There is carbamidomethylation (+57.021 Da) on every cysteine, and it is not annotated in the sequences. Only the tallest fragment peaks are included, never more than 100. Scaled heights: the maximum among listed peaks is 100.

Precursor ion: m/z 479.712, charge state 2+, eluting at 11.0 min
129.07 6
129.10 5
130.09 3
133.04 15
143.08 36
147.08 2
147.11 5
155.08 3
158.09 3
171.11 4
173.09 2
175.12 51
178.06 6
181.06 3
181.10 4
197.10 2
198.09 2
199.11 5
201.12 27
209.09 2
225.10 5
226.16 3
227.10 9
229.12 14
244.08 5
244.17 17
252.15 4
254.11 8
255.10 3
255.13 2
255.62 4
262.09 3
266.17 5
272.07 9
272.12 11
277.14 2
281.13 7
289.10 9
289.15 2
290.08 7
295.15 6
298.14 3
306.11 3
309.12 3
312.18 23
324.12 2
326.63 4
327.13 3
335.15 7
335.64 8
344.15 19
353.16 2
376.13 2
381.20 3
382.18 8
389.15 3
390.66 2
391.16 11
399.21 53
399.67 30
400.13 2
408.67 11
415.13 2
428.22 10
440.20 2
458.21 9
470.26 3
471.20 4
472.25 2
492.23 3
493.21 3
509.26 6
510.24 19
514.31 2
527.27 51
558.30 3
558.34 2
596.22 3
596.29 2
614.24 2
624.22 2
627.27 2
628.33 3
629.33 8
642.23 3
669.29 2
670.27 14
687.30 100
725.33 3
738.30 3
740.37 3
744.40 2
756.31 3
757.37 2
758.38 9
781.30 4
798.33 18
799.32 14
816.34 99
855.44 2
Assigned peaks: 175.12 [y1], 312.18 [y2], 399.21 [y3], 527.27 [y4], 687.30 [y5], 344.15 [y5^2], 816.34 [y6], 408.67 [y6^2], 143.08 [b1], 272.12 [b2], 158.09 [y1-NH3], 295.15 [y2-NH3], 381.20 [y3-H2O], 382.18 [y3-NH3], 509.26 [y4-H2O], 510.24 [y4-NH3], 255.13 [y4-H2O^2], 255.62 [y4-NH3^2], 669.29 [y5-H2O], 670.27 [y5-NH3], 335.15 [y5-H2O^2], 335.64 [y5-NH3^2], 798.33 [y6-H2O], 799.32 [y6-NH3], 399.67 [y6-H2O^2], 254.11 [b2-H2O], 471.20 [p-NH3^2], 197.10 [SH-CO internal], 225.10 [SH internal], 262.09 [EC-CO internal], 272.07 [EC-H2O internal], 289.10 [CQ internal], 290.08 [EC internal], 353.16 [QSH internal], 376.13 [CQS internal], 133.04 [imm. C(cam)]
Sequence: [Carbamyl]-VECQSHR
Certainty: firm, 99%
Monoisotopic mass: 957.4087 Da; Share of listed intensity explained: 70%; Protein: Proteasome subunit alpha type-7 (PSMA7, O14818); Position in protein: 89-95; Observed mass: 957.409 Da; Residues whose order the peaks leave open: none

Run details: The analysed material came from Homo sapiens. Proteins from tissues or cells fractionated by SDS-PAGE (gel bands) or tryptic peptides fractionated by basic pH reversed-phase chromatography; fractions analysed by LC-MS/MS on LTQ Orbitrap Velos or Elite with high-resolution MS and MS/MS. The sample: clinical group: histologically normal; time: adult; material: monocytes; extract: basic reversed-phase peptide fractionation; method: basic reversed-phase fractionation, LTQ Orbitrap Elite; fraction: 03. The protease used was trypsin. The spectra were recorded with HCD fragmentation.